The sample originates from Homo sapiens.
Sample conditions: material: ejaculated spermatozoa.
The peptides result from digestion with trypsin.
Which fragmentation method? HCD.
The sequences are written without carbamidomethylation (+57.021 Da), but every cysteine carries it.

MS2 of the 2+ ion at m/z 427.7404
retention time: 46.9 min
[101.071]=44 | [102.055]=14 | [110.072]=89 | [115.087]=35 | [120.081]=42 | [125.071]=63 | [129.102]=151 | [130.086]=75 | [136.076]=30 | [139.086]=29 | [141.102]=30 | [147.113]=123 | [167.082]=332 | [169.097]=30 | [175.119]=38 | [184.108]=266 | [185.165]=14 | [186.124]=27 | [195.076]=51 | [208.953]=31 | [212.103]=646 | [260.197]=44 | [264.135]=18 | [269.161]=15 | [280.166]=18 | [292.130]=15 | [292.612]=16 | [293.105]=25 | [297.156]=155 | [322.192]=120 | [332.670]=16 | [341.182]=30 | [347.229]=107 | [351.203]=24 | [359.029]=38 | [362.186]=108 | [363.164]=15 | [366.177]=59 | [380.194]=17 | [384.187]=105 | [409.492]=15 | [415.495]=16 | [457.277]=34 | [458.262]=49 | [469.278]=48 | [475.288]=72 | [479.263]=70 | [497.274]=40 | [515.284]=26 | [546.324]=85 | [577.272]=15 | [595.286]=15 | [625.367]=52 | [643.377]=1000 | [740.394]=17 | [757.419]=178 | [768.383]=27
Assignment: PNPAQSLK - very strong, 99%
Modifications: none
Formula: C37H63N11O12
Precursor mass error: +0.6 ppm
Source protein: Sperm acrosome developmental regulator (SPACDR, Q8IZ16)
Species: Homo sapiens
Measured neutral mass: 853.466 Da
Stretches of unproven order: none
Peak identities:
- imm(Q), 101.071
- y1-H2O, 129.102
- y1-NH3, 130.086
- internal PA-CO, 141.102
- y1, 147.113
- internal PA, 169.097
- a2, 184.108
- b2-NH3, 195.076
- b2, 212.103
- y2, 260.197
- b3-NH3, 292.130
- internal PAQ, 297.156
- y6 2+, 322.192
- y3, 347.229
- b4-H2O, 362.186
- b4-NH3, 363.164
- b4, 380.194
- internal PAQS, 384.187
- y4-H2O, 457.277
- y4-NH3, 458.262
- y4, 475.288
- internal PAQSL, 497.274
- y5, 546.324
- b6-H2O, 577.272
- b6, 595.286
- y6-H2O, 625.367
- y6, 643.377
- y7-NH3, 740.394
- y7, 757.419